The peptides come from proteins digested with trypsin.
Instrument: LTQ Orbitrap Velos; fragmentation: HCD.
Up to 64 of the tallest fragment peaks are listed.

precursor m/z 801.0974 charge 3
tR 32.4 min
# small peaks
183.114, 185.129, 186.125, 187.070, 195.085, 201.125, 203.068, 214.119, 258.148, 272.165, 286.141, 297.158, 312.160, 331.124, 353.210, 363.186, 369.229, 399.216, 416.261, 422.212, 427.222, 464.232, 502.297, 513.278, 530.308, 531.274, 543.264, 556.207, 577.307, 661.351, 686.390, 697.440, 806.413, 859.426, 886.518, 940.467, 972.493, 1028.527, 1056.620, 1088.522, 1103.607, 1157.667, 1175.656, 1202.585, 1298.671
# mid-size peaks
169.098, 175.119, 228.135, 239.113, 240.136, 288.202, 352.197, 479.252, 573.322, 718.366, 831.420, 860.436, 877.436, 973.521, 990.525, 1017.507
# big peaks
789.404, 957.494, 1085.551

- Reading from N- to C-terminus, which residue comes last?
  Arginine (R)

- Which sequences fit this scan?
  EKSNFSLAILNVGAPAAGMNAAVR (confident, 99%)

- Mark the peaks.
  internal AP 169.10
y1 175.12
internal SL-H2O 183.11
internal LA 185.13
internal NV-CO 186.13
internal SL 201.13
internal NV 214.12
internal LN 228.14
b2-H2O 240.14
b2 258.15
internal GAPA 297.16
y4 416.26
y9-NH3++ 422.21
y10++ 479.25
y5-NH3 513.28
y5 530.31
y6 661.35
y7 718.37
y8 789.40
b7 806.41
b8-H2O 859.43
y9 860.44
b8 877.44
y10-NH3 940.47
y10 957.49
b9 990.53
y11 1028.53
y12 1085.55
b10 1103.61
y14 1298.67